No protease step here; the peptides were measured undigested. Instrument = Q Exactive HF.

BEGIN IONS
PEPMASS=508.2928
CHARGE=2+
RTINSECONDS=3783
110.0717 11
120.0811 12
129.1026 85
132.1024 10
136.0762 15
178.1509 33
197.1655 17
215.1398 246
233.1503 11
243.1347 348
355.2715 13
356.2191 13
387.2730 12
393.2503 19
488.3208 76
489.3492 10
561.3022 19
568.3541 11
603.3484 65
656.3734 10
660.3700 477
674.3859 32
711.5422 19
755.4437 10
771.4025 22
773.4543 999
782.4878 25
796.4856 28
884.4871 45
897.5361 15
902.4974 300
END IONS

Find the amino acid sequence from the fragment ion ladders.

Precursor: m/z 508.2928; charge: 2+; neutral mass: 1014.571 Da.

y ladder as read from the C-terminus, with water plus a proton (19.018) as the base:
y 387.2730: +368.2552 = an open gap
y 488.3208: +101.0478 = T
y 603.3484: +115.0276 = D
y 660.3700: +57.0216 = G
y 773.4543: +113.0843 = L/I
y 902.4974: +129.0431 = E
Delta (MH+ - last y): 113.08 = L/I

b series, read from the N-terminus, starting from a proton (1.007):
b2 243.1347: +242.1274 = maybe E + L/I, or K + N; order not shown
b3 356.2191: +113.0844 = L/I

Sequence with mass gaps: LELGDT[gap 368.2552]. I and L are not distinguished.

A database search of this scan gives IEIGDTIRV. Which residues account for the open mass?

IRV accounts for the 368.2552 gap (calc. 368.254).
Its calculated mass is 1014.571 Da, and the precursor gives 1014.571.

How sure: 99%
Peaks accounted for:
- 215.14: a2
- 243.13: b2
- 356.22: b3
- 387.27: y3
- 488.32: y4
- 603.35: y5
- 660.37: y6
- 755.44: y7-H2O
- 773.45: y7
- 884.49: y8-H2O
- 902.50: y8